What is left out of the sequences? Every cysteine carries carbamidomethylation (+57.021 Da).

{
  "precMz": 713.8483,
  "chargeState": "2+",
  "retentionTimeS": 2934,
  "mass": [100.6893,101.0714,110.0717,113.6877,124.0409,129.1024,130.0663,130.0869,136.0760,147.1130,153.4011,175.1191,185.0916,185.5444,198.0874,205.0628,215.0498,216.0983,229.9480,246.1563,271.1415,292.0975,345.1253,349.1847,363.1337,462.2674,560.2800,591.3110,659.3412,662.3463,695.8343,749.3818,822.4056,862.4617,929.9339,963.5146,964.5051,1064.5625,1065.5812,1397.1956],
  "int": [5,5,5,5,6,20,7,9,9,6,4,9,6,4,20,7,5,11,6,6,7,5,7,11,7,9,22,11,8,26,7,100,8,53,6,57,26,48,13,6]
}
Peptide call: ASGM[+15.9949]TTLSAELSSR
P(correct): 99%
Mods: oxidation on M4 | Molecular formula: C56H99N17O24S | Calculated monoisotopic mass: 1425.6770 Da | Intensity explained: 64% | Backbone bonds with an ion: 10 of 13 | Source protein: Runt-related transcription factor 1 (RUNX1, Q01196) | Position in protein: 280-293 | Protein's organism: Homo sapiens | Observed mass: 1425.682 Da
Marked peaks:
- y1, 175.1191
- y3, 349.1847
- y4, 462.2674
- y5, 591.3110
- y6, 662.3463
- y7, 749.3818
- y8, 862.4617
- y9, 963.5146
- y10, 1064.5625
- b3, 216.0983
- b4, 363.1337
- b3-H2O, 198.0874
- b4-H2O, 345.1253
- int GM[+15.9949], 205.0628
- int SGM[+15.9949], 292.0975

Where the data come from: The sample was taken from Homo sapiens. Sample conditions: treatment: SP1 motif DNA; method: label-free; reduction/alkylation: TCEP and MMTS. The digest was prepared with trypsin. Acquired with HCD fragmentation.